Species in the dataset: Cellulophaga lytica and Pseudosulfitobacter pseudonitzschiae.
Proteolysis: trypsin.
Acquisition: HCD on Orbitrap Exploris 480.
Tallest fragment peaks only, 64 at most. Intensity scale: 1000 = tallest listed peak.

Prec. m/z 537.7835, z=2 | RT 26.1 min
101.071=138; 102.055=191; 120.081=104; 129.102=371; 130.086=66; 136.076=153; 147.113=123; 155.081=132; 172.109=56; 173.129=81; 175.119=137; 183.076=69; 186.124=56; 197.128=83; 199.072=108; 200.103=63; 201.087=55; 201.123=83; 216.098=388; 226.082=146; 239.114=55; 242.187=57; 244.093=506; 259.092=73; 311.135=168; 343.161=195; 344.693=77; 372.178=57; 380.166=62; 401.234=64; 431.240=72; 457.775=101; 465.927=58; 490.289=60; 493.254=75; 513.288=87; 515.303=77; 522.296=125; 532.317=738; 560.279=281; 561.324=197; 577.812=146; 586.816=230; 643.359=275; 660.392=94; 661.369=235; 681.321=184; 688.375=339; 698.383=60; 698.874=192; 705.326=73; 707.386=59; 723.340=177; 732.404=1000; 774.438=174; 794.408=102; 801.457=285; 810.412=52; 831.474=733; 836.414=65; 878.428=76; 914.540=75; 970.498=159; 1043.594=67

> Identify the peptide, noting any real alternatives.
NEVAEPFIR [0.99]

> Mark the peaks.
m/z 175.119: y1 +R
m/z 661.369: y5
m/z 732.404: y6 +A
m/z 831.474: y7 +V
m/z 244.093: b2 +NE
m/z 343.161: b3 +V
m/z 515.303: y4-NH3
m/z 643.359: y5-H2O
m/z 226.082: b2-H2O
m/z 216.098: a2
m/z 183.076: internal-AE-H2O
m/z 201.087: internal-AE
m/z 102.055: Imm-E
m/z 120.081: Imm-F

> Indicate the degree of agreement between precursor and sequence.
The theoretical m/z is 537.7826, which gives an error of +1.8 ppm.

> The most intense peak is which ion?
The ion y6 gives the peak at m/z 732.404; it corresponds to the last 6 residues (AEPFIR), charge 1+.

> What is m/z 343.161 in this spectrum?
m/z 343.161 represents b3, namely the first 3 residues (NEV), charge 1+.

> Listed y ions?
y1, y5, y6 and y7.